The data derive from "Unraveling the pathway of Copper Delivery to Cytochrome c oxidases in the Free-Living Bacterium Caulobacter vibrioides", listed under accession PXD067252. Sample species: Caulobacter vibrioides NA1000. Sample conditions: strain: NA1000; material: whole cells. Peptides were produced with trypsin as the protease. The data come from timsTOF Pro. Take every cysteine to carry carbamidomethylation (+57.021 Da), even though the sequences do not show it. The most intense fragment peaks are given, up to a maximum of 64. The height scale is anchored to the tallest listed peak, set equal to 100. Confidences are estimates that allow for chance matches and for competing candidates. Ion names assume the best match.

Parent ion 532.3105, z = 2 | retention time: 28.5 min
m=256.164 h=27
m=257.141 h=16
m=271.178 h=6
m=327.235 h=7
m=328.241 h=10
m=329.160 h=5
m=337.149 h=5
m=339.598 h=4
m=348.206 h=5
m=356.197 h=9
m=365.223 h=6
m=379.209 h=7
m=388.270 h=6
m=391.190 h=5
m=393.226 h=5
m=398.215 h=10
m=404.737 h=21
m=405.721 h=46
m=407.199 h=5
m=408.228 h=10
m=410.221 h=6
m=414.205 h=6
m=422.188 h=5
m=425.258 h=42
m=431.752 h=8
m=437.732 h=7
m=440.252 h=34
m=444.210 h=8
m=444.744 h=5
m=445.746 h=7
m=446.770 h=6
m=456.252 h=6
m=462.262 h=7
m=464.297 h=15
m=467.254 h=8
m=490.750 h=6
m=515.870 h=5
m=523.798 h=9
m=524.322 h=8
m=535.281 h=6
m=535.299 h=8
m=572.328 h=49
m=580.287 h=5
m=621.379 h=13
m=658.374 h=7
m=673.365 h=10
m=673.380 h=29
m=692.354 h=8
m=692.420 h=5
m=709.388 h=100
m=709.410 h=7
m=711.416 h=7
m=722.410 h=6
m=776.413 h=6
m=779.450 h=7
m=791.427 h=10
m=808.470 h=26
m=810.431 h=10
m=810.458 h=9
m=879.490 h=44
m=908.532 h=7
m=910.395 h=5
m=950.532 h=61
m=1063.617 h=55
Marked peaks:
256.164,b3
271.178,y2-NH3
379.209,int(AAVH)
398.215,int(FHL)
404.737,y6++
408.228,y3-NH3
425.258,y3
440.252,y7++
467.254,y8-NH3++
523.798,prec-NH3++
572.328,y4
692.354,y5-NH3
709.388,y5
776.413,b7
791.427,y6-NH3
808.470,y6
879.490,y7
950.532,y8
1063.617,prec
Proposed sequence: LAAVHFHLR (0.99)
Modifications: none | Chemical formula: C50H78N16O10 | Matched intensity: 58% | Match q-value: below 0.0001 | Protein: GNAT-family holdfast biogenesis protein HfsK (hfsK, A0A0H3CE47) | Protein positions: 241-249 | Order taken from the database: L8-R9